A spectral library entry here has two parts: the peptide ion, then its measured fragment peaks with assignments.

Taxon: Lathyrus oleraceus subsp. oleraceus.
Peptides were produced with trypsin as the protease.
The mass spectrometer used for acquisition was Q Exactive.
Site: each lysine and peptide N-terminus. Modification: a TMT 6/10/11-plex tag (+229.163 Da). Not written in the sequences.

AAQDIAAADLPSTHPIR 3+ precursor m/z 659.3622
110.072 : 148 = imm. H
112.086 : 32 = imm. R-NH3
115.087 : 30 = internal AA-CO
120.081 : 27
136.075 : 145
143.082 : 52 = internal AA
152.071 : 25
158.092 : 33 = y1-NH3
167.083 : 35
175.119 : 188 = y1
183.149 : 29 = internal LP-CO
195.087 : 60
211.144 : 34 = internal LP
230.170 : 260 = cleaved tag
253.248 : 241
255.255 : 242
257.262 : 157
258.109 : 29 = internal AAD
259.268 : 153
271.177 : 23 = y2-NH3
288.203 : 44 = y2
289.162 : 99
301.208 : 66 = b1
310.114 : 21
315.259 : 23
343.254 : 30
349.243 : 25
368.229 : 47 = y3-NH3
372.244 : 68 = b2
376.275 : 28
377.239 : 59
385.255 : 133 = y3
389.271 : 24
393.234 : 23
395.203 : 36
400.229 : 40
423.198 : 51 = internal PSTH
458.282 : 54
482.284 : 168
500.303 : 104 = b3
505.297 : 97
522.318 : 41 = y4
529.318 : 27
562.319 : 23
578.350 : 33
588.333 : 31
597.312 : 58
606.345 : 108
614.328 : 28
615.330 : 1000 = b4
623.362 : 31 = y5
700.411 : 116
710.396 : 57 = y6
719.431 : 43
728.414 : 286 = b5
799.452 : 135 = b6
807.447 : 388 = y7
870.481 : 43 = b7
920.534 : 98 = y8
1035.561 : 24 = y9
1056.555 : 84 = b9
1106.596 : 26 = y10
1163.645 : 42
1177.627 : 21 = y11
Chance of being right: 0.99

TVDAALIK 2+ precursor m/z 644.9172
110.071 : 56
120.080 : 20
136.076 : 13
173.150 : 70
175.119 : 31
175.156 : 11
186.153 : 54
187.071 : 11
188.160 : 25
229.167 : 12
230.170 : 481 = cleaved tag
248.181 : 23
253.249 : 1000
255.250 : 739
256.165 : 12 = internal AAL
257.260 : 474
258.108 : 27 = internal DAA
259.266 : 331
273.212 : 12
287.191 : 39
303.223 : 73 = a1
313.207 : 13
315.177 : 11
315.259 : 26
330.234 : 12
331.217 : 139 = b1
343.254 : 18
351.311 : 25
358.228 : 12
371.193 : 16 = internal DAAL
376.275 : 251 = y1
386.260 : 12
402.292 : 36 = a2
412.276 : 18 = b2-H2O
430.286 : 52 = b2
443.307 : 15
447.312 : 11
473.328 : 20
489.360 : 117 = y2
527.302 : 13 = b3-H2O
545.313 : 348 = b3
588.354 : 15 = a4
602.443 : 71 = y3
616.350 : 180 = b4
635.911 : 16 = precursor-H2O^2
659.393 : 38 = a5
673.481 : 50 = y4
685.406 : 16
686.390 : 11
687.387 : 274 = b5
744.517 : 118 = y5
772.475 : 29 = a6
800.472 : 155 = b6
803.501 : 17
859.547 : 68 = y6
913.557 : 31 = b7
958.616 : 34 = y7
1059.663 : 35
1116.694 : 12
1130.699 : 14
1131.699 : 42
1133.706 : 115
1288.825 : 312 = precursor
Chance of being right: 0.98